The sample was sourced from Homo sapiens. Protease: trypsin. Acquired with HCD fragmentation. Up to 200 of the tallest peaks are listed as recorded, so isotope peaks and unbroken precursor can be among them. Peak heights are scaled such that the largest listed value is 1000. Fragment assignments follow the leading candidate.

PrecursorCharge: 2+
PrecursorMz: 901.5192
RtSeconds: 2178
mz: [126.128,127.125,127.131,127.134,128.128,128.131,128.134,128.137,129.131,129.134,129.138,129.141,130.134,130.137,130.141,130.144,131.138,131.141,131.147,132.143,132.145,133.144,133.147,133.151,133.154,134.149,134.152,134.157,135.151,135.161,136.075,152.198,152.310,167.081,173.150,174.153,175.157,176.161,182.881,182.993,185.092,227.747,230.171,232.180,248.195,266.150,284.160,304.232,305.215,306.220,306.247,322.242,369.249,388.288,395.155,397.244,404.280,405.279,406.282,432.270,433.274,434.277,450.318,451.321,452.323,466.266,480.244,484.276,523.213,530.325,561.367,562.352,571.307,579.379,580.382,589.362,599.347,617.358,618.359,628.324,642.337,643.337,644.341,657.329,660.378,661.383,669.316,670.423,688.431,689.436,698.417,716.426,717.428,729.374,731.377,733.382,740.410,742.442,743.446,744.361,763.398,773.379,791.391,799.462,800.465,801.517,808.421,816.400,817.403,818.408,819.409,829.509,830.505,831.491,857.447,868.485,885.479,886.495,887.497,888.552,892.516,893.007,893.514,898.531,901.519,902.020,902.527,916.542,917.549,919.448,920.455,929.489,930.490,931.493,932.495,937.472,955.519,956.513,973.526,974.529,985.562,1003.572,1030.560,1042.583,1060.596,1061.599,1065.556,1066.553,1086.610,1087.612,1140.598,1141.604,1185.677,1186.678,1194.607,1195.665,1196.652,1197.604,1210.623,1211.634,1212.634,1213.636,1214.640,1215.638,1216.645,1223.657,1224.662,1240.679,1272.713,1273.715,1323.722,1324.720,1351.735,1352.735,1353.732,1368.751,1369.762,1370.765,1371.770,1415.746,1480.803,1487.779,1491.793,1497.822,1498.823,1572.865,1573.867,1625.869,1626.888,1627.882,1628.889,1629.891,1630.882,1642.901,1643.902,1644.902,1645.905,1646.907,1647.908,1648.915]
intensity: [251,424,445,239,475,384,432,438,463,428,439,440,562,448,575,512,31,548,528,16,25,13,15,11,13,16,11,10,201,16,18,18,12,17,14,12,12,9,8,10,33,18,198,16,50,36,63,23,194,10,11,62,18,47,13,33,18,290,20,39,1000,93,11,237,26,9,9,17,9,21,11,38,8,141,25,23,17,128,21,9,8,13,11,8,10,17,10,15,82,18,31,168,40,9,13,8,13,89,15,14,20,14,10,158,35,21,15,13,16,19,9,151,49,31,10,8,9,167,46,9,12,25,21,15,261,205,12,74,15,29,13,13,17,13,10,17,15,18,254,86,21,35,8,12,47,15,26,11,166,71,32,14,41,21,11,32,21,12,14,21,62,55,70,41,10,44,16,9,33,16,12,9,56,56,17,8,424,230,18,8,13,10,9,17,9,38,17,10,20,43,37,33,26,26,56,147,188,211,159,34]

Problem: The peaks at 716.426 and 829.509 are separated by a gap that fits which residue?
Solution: gap=113.083; residue=leucine or isoleucine (L/I); residue mass=113.084

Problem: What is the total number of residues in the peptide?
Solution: Peptide length = 11 residues.

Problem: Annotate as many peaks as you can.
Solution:
| m/z | ion |
|---|---|
| 451.321 | y1 +K(tmtpro) |
| 579.379 | y2 +Q |
| 742.442 | y3 +Y |
| 799.462 | y4 +G |
| 886.495 | y5 +S |
| 973.526 | y6 +S |
| 1086.610 | y7 +L |
| 1185.677 | y8 +V |
| 1272.713 | y9 +S |
| 1369.762 | y10 +P |
| 433.274 | b1 +(tmtpro)-Q |
| 530.325 | b2 +P |
| 617.358 | b3 +S |
| 716.426 | b4 +V |
| 829.509 | b5 +L |
| 916.542 | b6 +S |
| 1003.572 | b7 +S |
| 1060.596 | b8 +G |
| 1223.657 | b9 +Y |
| 561.367 | y2-H2O |
| 562.352 | y2-NH3 |
| 868.485 | y5-H2O |
| 955.519 | y6-H2O |
| 599.347 | b3-H2O |
| 698.417 | b4-H2O |
| 898.531 | b6-H2O |
| 985.562 | b7-H2O |
| 1042.583 | b8-H2O |
| 405.279 | a1 |
| 589.362 | a3 |
| 688.431 | a4 |
| 801.517 | a5 |
| 888.552 | a6 |
| 1195.665 | a9 |
| 892.516 | precursor-H2O 2+ |
| 893.007 | precursor-NH3 2+ |
| 901.519 | precursor 2+ |
| 167.081 | int PS-H2O |
| 185.092 | int PS |
| 266.150 | int PSV-H2O |
| 284.160 | int PSV |
| 395.155 | int SSGY |
| 397.244 | int PSVL |
| 484.276 | int PSVLS |
| 571.307 | int PSVLSS |
| 136.075 | Imm-Y |
| 305.215 | intact tag |
| 126.128 | reporter |
| 127.125 | reporter |
| 127.131 | reporter |
| 127.134 | reporter |
| 128.128 | reporter |
| 128.131 | reporter |
| 128.134 | reporter |
| 128.137 | reporter |
| 129.131 | reporter |
| 129.134 | reporter |
| 129.138 | reporter |
| 129.141 | reporter |
| 130.134 | reporter |
| 130.137 | reporter |
| 130.141 | reporter |
| 130.144 | reporter |
| 131.138 | reporter |
| 131.141 | reporter |
| 131.147 | reporter |
| 132.143 | reporter |
| 132.145 | reporter |
| 133.144 | reporter |
| 133.147 | reporter |
| 133.151 | reporter |
| 133.154 | reporter |
| 134.149 | reporter |
| 134.152 | reporter |
| 134.157 | reporter |
| 135.151 | reporter |
| 135.161 | reporter |
| 306.220 | intact tag isotope |
| 406.282 | a1 isotope |
| 434.277 | b1 isotope |
| 452.323 | y1 isotope |
| 580.382 | y2 isotope |
| 618.359 | b3 isotope |
| 689.436 | a4 isotope |
| 717.428 | b4 isotope |
| 743.446 | y3 isotope |
| 800.465 | y4 isotope |
| 887.497 | y5 isotope |
| 893.514 | precursor-NH3 2+ isotope |
| 902.020 | precursor 2+ isotope |
| 902.527 | precursor 2+ 2nd isotope |
| 917.549 | b6 isotope |
| 974.529 | y6 isotope |
| 1061.599 | b8 isotope |
| 1087.612 | y7 isotope |
| 1186.678 | y8 isotope |
| 1224.662 | b9 isotope |
| 1273.715 | y9 isotope |
| 1370.765 | y10 isotope |
| 1371.770 | y10 2nd isotope |

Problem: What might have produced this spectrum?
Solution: (tmtpro)-QPSVLSSGYQK(tmtpro) [99%]

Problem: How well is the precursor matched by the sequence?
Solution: From the calculated m/z, 901.5188, an error of +0.4 ppm follows.

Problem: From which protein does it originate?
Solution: Torsin-1A-interacting protein 1 (TOR1AIP1, Q5JTV8), residues 275 to 285.